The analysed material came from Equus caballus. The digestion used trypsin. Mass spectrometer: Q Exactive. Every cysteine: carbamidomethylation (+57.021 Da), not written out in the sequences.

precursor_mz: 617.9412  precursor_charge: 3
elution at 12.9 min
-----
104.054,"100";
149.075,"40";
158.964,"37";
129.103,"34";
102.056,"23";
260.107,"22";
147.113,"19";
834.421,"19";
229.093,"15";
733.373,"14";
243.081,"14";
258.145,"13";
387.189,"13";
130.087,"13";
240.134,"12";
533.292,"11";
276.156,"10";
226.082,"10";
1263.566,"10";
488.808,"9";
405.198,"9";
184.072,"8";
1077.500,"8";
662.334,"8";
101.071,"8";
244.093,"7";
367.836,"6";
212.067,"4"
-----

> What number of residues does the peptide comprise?
Its length is 16 residues.

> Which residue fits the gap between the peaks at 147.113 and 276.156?
Here the gap is 129.043, a match for glutamate (E) with its residue mass of 129.043.

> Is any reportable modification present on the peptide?
No, none.

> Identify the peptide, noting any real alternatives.
MQNNTGENETAEKEEK (prob. 0.99)

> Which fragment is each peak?
m/z 101.071: imm(Q)
m/z 102.056: imm(E)
m/z 104.054: imm(M)
m/z 129.103: y1-H2O
m/z 130.087: y1-NH3
m/z 147.113: y1
m/z 226.082: int EN-H2O
m/z 229.093: int NN
m/z 243.081: b2-NH3
m/z 244.093: int EN
m/z 258.145: y2-H2O
m/z 260.107: b2
m/z 276.156: y2
m/z 387.189: y3-H2O
m/z 405.198: y3
m/z 533.292: y4
m/z 662.334: y5
m/z 733.373: y6
m/z 834.421: y7
m/z 1077.500: y9
m/z 1263.566: y11

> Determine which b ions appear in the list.
b2.

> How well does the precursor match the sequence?
The calculated m/z comes out at 617.9390, for an error of +3.5 ppm.